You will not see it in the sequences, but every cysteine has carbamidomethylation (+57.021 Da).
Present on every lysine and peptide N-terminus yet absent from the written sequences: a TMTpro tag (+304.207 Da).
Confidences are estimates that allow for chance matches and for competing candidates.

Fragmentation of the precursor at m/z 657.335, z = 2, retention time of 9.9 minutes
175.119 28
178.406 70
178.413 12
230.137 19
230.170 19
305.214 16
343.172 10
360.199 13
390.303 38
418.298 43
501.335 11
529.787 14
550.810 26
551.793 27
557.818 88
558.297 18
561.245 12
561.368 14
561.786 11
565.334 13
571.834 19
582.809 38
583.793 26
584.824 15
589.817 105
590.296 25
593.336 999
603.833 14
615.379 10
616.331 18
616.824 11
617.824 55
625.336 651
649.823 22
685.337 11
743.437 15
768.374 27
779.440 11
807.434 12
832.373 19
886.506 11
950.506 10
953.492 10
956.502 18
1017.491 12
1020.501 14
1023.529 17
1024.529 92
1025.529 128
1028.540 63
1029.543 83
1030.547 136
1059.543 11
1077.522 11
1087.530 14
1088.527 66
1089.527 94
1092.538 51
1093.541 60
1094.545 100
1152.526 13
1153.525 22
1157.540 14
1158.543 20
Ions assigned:
175.12,y1 +R
360.20,y3 +NA
418.30,b1 +L
565.33,b2 +M[Oxidation]
807.43,b4 +NQ
343.17,y3-NH3
685.34,y6-CH4SO
832.37,y7-CH4SO
501.34,b2-CH4SO
615.38,b3-CH4SO
743.44,b4-CH4SO
390.30,a1
779.44,a4
625.34,prec-CH4SO^2
305.21,whole tag
Peptide matches:
* LM[Oxidation]NQM[Oxidation]NAR (90%)
Modified residues: oxidation on M2 and oxidation on M5; Formula: C46[13C]7H93N15[15N]2O17S2; Calculated mass: 1312.6552 Da; Matched intensity: 25%; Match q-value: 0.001; Protein match: Hydroxysteroid dehydrogenase-like protein 2 (HSDL2, Q6YN16); Position in protein: 410-417; Precursor neutral mass: 1312.655 Da

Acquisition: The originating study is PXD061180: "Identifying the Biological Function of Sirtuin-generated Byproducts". Sample origin: Homo sapiens. The sample: strain: HCT116; material: cell lysate; extract: soluble fraction after 48-58 °C heat gradient; multiplexed treatments: water control, O-acetyl-ADP-ribose, ADP-ribose, nicotinamide, NAD, AMP (1 mM each). Digestion: trypsin. Tandem mass spectra were obtained on Orbitrap Fusion Lumos by means of HCD fragmentation.